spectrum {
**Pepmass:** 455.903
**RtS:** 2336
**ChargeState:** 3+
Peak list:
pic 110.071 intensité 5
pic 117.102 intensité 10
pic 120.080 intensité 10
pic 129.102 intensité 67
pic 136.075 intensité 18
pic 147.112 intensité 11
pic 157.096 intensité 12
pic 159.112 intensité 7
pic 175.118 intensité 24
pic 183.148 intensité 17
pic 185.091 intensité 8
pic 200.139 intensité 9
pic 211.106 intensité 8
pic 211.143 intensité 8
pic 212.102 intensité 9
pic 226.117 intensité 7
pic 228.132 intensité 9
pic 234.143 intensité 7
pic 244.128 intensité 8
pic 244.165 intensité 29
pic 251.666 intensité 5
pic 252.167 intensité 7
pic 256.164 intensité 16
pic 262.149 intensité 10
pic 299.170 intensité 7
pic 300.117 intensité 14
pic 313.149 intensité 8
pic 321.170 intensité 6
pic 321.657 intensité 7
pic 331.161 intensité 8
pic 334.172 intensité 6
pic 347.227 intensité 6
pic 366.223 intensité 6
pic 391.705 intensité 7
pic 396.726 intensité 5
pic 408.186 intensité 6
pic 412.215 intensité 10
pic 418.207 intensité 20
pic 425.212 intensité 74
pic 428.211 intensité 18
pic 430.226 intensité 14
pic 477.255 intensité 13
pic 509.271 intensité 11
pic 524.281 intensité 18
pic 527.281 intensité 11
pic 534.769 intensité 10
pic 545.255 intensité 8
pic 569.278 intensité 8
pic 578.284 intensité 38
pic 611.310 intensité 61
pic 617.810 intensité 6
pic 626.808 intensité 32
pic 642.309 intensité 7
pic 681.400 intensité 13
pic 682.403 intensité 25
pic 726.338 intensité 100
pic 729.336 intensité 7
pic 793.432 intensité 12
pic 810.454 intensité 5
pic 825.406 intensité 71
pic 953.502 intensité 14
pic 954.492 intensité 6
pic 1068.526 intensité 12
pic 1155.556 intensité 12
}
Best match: LPSDKVDSVYSR
ID confidence: 99%
Modifications: none
Elemental formula: C59H96N16O21
Intensity explained: 65%
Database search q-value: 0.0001
Measured neutral mass: 1364.687 Da
Order not shown by the fragments: none
Explained peaks: 136.075 is imm Y; 157.096 is int. PS-CO; 175.118 is y1; 183.148 is a2; 185.091 is int. PS; 211.143 is b2; 244.128 is int. DK; 262.149 is y2; 300.117 is int. PSD; 313.149 is int. SDK-H2O; 331.161 is int. SDK; 408.186 is y3-NH3; 418.207 is y11+++; 425.212 is y3; 428.211 is int. PSDK; 430.226 is int. SDKV; 477.255 is y8++; 524.281 is y4; 527.281 is int. PSDKV; 534.769 is y9++; 569.278 is y10-H2O++; 578.284 is y10++; 611.310 is y5; 617.810 is y11-H2O++; 626.808 is y11++; 642.309 is int. PSDKVD; 726.338 is y6; 825.406 is y7; 953.502 is y8; 1068.526 is y9; 1155.556 is y10

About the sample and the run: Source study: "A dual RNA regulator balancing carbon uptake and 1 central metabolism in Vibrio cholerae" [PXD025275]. This sample is of Vibrio cholerae O1 biovar El Tor str. N16961 origin. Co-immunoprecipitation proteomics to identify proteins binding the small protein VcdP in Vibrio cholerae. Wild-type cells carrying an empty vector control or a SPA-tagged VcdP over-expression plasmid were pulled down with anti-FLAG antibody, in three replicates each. Anti-FLAG co-immunoprecipitation from mid-log LB cultures; SP3 cleanup, reduction, alkylation, trypsin digestion; nanoLC on Acclaim PepMap C18 (50 cm) coupled to Q Exactive Plus; Proteome Discoverer SequestHT search. Sample conditions: material: cell lysate immunoprecipitate; genotype: wild type with SPA-tagged vcdP over-expression plasmid; treatment: anti-FLAG pull-down; medium: LB; time: mid-log phase. The digesting enzyme was trypsin. Acquisition: HCD on Q Exactive Plus.